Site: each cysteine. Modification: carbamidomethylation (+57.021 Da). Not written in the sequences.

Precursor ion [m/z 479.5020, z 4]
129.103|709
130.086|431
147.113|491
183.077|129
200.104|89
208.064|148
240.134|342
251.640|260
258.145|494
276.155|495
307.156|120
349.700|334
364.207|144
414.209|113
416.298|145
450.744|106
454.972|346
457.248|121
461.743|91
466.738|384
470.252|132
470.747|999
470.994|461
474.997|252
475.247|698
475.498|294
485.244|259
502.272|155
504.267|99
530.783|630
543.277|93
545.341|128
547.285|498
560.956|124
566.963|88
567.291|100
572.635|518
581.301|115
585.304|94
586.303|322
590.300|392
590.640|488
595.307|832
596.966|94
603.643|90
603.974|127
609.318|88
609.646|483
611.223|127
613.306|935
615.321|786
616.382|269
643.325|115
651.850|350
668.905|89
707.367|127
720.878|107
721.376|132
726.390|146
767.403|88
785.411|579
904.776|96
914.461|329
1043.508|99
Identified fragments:
129.103	y1-H2O
130.086	y1-NH3
147.113	y1
183.077	b2-NH3
200.104	b2
258.145	y2-H2O
276.155	y2
307.156	b5(2+)
414.209	QRE internal
461.743	y14(4+)
466.738	y7(2+)
474.997	prec-H2O(4+)
475.247	prec-NH3(4+)
475.498	prec-NH3(4+) 13C
485.244	b4
504.267	b12(3+)
530.783	y8(2+)
547.285	b13(3+)
572.635	y13(3+)
586.303	y9-H2O(2+)
590.300	b14(3+)
590.640	b14(3+) 13C
595.307	y9(2+)
613.306	b5
615.321	y14(3+)
651.850	y10(2+)
707.367	y11-NH3(2+)
726.390	b6
785.411	y6-H2O
914.461	y7-H2O
ID: AQREQIEKERLEEEK (almost certain, 99%)
Elemental formula: C79H135N25O30 | Monoisotopic mass: 1913.9807 Da | Intensity explained: 65% | Bond coverage: 10 of 14 | Protein: Cilia- and flagella-associated protein 45 (CFAP45, Q9UL16) | Position in protein: 452-466 | Observed mass: 1913.979 Da | Stretches of unproven order: R3-E4, E9-E12

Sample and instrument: The specimen is from Homo sapiens. For digestion, trypsin was used. Fragmentation was carried out by HCD.